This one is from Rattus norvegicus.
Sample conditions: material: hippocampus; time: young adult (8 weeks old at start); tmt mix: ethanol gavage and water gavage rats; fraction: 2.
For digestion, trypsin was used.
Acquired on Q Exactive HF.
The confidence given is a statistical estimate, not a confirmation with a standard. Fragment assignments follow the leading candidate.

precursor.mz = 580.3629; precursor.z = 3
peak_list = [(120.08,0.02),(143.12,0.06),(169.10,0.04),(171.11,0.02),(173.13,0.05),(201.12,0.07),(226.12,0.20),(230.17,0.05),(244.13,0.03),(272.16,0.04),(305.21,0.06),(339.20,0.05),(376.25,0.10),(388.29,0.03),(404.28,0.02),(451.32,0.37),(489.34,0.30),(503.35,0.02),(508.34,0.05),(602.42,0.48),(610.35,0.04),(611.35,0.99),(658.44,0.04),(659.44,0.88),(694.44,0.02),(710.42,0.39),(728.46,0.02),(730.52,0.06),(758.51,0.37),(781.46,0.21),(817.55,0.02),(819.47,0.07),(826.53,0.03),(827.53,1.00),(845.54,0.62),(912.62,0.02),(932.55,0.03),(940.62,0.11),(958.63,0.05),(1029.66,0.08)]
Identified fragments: 451.32 = y1; 508.34 = y2; 694.44 = y4; 404.28 = b1; 503.35 = b2; 602.42 = b3; 819.47 = b5; 932.55 = b6; 305.21 = intact tag
Top candidate: [+304.2071]-VVVC[+57.0215]GLLSVGK[+304.2071] (confidence 0.98)
PTMs: a TMTpro tag on the N-terminus, carbamidomethylation on C4 and a TMTpro tag on K11
Monoisotopic mass: 1738.0672 Da
Error: -0.2 ppm
Explained intensity: 16%
Bond coverage: 8 of 10
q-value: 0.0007
Protein match: NFKB inhibitor interacting Ras-like 1 (Nkiras1, A0A8I6APQ3)
Position in protein: 123-133
Organism: Rattus norvegicus
Order not shown by the fragments: C4-G5, S8-V9